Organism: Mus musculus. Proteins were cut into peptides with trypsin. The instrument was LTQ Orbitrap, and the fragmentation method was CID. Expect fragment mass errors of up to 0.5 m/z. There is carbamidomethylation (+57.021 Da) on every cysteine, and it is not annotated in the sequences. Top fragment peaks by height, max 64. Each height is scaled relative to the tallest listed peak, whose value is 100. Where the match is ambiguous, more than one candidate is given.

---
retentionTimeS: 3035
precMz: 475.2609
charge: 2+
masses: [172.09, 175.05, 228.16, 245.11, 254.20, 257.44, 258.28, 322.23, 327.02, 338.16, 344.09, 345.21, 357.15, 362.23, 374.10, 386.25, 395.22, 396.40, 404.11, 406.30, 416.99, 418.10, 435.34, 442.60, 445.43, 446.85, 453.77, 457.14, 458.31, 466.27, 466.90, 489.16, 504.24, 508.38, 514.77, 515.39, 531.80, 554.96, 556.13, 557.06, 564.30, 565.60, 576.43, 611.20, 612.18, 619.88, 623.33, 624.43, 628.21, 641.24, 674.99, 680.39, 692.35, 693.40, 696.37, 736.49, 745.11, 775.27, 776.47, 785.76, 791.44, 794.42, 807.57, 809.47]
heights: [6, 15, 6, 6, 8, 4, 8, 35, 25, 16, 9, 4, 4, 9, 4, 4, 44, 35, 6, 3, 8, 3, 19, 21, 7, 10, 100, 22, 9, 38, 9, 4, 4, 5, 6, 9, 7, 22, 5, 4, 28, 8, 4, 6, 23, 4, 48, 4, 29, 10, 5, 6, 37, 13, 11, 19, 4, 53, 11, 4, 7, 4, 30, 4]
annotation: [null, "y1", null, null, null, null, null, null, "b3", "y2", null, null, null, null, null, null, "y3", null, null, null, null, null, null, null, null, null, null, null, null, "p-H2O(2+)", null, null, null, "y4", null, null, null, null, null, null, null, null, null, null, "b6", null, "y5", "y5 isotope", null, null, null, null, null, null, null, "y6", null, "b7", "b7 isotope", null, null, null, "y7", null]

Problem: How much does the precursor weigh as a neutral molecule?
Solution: The neutral mass is 948.507 Da, from (m/z − 1.00728) × 2.

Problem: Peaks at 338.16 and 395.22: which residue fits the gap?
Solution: The spacing comes out at 57.06. That corresponds to glycine (G), residue mass 57.02.

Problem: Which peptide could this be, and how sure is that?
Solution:
- (carb)-VAIDLGYR - good, 90%

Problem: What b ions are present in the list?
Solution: b3, b6 and b7.